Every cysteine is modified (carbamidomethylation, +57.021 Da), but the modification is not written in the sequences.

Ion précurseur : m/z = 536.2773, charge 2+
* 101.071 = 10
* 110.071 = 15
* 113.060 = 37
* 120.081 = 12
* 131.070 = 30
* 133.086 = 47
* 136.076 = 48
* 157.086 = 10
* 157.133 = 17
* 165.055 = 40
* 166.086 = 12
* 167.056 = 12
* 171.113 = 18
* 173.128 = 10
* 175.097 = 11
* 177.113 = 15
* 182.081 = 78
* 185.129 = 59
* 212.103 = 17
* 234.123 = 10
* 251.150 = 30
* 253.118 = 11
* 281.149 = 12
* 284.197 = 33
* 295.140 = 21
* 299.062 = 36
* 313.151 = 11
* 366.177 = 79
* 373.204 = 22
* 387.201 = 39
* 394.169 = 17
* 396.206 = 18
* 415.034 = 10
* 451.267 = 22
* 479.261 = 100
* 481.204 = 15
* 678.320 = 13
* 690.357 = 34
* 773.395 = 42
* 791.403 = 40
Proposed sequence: LHDIPNTVY
Assignment confidence: secure, 99%
Elemental formula: C49H74N12O15; Theoretical neutral mass: 1070.5397 Da; Matched intensity: 54%; Neutral mass: 1070.540 Da; Termini: one end was not made by the enzyme
Explained peaks:
* 101.071 = 10 unassigned
* 110.071 = 15 H immonium
* 113.060 = 37 unassigned
* 120.081 = 12 unassigned
* 131.070 = 30 unassigned
* 133.086 = 47 unassigned
* 136.076 = 48 Y immonium
* 157.086 = 10 unassigned
* 157.133 = 17 unassigned
* 165.055 = 40 unassigned
* 166.086 = 12 unassigned
* 167.056 = 12 unassigned
* 171.113 = 18 unassigned
* 173.128 = 10 unassigned
* 175.097 = 11 unassigned
* 177.113 = 15 unassigned
* 182.081 = 78 y1
* 185.129 = 59 unassigned
* 212.103 = 17 internal PN
* 234.123 = 10 unassigned
* 251.150 = 30 b2
* 253.118 = 11 unassigned
* 281.149 = 12 y2
* 284.197 = 33 unassigned
* 295.140 = 21 internal PNT-H2O
* 299.062 = 36 unassigned
* 313.151 = 11 internal PNT
* 366.177 = 79 b3
* 373.204 = 22 unassigned
* 387.201 = 39 b7-H2O++
* 394.169 = 17 unassigned
* 396.206 = 18 b7++
* 415.034 = 10 unassigned
* 451.267 = 22 a4
* 479.261 = 100 b4
* 481.204 = 15 unassigned
* 678.320 = 13 unassigned
* 690.357 = 34 b6
* 773.395 = 42 b7-H2O
* 791.403 = 40 b7

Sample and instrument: Cleavage enzyme: trypsin. Instrument: Q Exactive HF (fragmentation by HCD).